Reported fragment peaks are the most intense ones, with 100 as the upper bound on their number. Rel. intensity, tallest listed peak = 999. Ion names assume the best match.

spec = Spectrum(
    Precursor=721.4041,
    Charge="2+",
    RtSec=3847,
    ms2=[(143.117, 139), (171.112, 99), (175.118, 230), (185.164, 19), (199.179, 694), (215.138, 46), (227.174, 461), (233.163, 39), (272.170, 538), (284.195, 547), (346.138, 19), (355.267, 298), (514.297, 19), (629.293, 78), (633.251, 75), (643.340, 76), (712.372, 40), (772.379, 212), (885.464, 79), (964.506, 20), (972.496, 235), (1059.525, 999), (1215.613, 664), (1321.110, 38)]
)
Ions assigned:
mz,ion
175.12,y1 +R
272.17,y2 +P
514.30,y4 +LE
643.34,y5 +E
772.38,y6 +E
885.46,y7 +I
972.50,y8 +S
1059.53,y9 +S
1215.61,y11 +GV
227.17,b2 +LL
284.20,b3 +G
199.18,a2
143.12,int. LG-28
171.11,int. LG
Best candidate: LLGVSSIEELEPR (prob. 90%)
Mods: none | Formula: C63H108N16O22 | Calculated mass: 1440.7824 Da | Share of listed intensity explained: 88% | Cleavages seen: 10 of 12 | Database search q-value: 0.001 | Observed mass: 1440.794 Da | Order not shown by the fragments: L10-E11

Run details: Proteins were proteolysed with trypsin. The measurements were made on Q Exactive.